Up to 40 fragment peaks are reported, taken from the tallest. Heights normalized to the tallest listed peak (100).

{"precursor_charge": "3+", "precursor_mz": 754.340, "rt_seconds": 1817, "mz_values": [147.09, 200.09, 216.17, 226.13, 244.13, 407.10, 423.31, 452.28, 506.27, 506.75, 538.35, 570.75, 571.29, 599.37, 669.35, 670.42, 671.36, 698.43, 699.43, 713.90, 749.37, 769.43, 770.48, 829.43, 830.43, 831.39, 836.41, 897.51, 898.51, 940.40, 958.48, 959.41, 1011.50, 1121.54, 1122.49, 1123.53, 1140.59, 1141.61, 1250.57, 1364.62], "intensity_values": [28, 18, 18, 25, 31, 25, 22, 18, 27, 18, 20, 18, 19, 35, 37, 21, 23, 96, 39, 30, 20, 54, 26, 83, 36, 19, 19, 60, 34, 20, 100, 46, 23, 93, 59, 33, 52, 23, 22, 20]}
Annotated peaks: y1 (147.09); a3 (216.17); b3-H2O (226.13); b3 (244.13); y3 (423.31); b5 (452.28); b10^2 (506.27); y4 (538.35); b11^2 (570.75); b6 (599.37); y5 (669.35); b7 (698.43); b7 iso1 (699.43); b8 (769.43); b8 iso1 (770.48); y6 (829.43); y6 iso1 (830.43); b9 (897.51); b9 iso1 (898.51); y7-H2O (940.40); y7 (958.48); y7 iso1 (959.41); b10 (1011.50); y8 (1121.54); y8 iso1 (1122.49); b11 (1140.59); b11 iso1 (1141.61); y9 (1250.57); y10 (1364.62)
Proposed sequence: SGVAHFVAQNEYEC[Carbamidomethyl]MDYIK (0.99)
PTMs: carbamidomethylation on C14; Elemental formula: C99H145N25O32S2; Explained intensity: 83%; Cleavages seen: 14 of 18; Source protein: Carboxyl transferase (Nmar_0272, A9A340); Protein positions: 222-240; Organism: Nitrosopumilus maritimus; Measured neutral mass: 2259.998 Da; Order not fixed by the main ion series: S1-V3, A4-H5, Y17-I18

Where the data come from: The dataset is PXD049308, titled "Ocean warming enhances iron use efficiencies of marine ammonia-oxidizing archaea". The origin of the sample is Nitrosopumilus maritimus SCM1. The study asks how growth temperature and iron availability interact to shape iron requirements and iron use efficiency in the marine ammonia-oxidizing archaeon Nitrosopumilus maritimus SCM1. Cultures were grown at 23, 27 and 32 °C under low-iron (250 nM) and high-iron (1.25 µM) conditions, and whole-cell proteomes were compared. Experimental condition: strain: SCM1; material: whole cells; medium: trace metal clean medium with 1 mM ammonia. Proteolysis: trypsin. Mass spectrometer: Orbitrap Fusion. Fragment m/z values are accurate only to about 0.5.